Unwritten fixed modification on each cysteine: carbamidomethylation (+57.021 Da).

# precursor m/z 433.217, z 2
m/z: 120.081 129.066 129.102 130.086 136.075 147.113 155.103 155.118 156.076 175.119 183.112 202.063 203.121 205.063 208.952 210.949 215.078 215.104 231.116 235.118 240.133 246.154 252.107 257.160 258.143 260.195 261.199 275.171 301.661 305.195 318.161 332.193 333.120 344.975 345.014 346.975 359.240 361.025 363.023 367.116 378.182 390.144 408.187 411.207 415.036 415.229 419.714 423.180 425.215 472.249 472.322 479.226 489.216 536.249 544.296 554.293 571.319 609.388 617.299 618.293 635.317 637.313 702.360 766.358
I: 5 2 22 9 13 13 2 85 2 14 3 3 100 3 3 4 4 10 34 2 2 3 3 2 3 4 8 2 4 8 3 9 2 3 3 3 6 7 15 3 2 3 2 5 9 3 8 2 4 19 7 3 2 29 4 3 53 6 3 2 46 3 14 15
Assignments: y1-H2O = 129.102; y1-NH3 = 130.086; y1 = 147.113; a2 = 203.121; b2 = 231.116; y2-H2O = 257.160; y2-NH3 = 258.143; y2 = 275.171; y6^2 = 318.161; y3 = 332.193; internal M(ox)GQ = 333.120; internal GM(ox)GQ = 390.144; y4-CH4SO = 415.229; y5-CH4SO = 472.249; y4 = 479.226; y5 = 536.249; y6-CH4SO = 571.319; y6-NH3 = 618.293; y6 = 635.317; y7-CH4SO = 702.360; y7 = 766.358
Candidate peptides:
1. VMVGM(ox)GQK, very strong
Mods: oxidation on M5
Bond coverage: 7 of 7
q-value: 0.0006
Neutral mass: 864.419 Da
Termini: one end was not made by the enzyme
Order taken from the database: none

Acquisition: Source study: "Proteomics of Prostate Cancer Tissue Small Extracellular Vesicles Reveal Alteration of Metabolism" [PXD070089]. The sample analysed here came from Mus musculus. The study compares the proteome of small extracellular vesicles isolated from orthotopic prostate tumours in nude mice with those from normal prostate tissue, to find metabolic changes linked to prostate cancer. Tumours came from implanted luciferase-labelled prostate cancer cells, and tissues were harvested after four weeks. Sample conditions: material: prostate tissue small extracellular vesicles; extract: ultracentrifugation with iodixanol density cushion. Cleaved with trypsin. Precursors were fragmented using HCD; instrument: Q Exactive HF.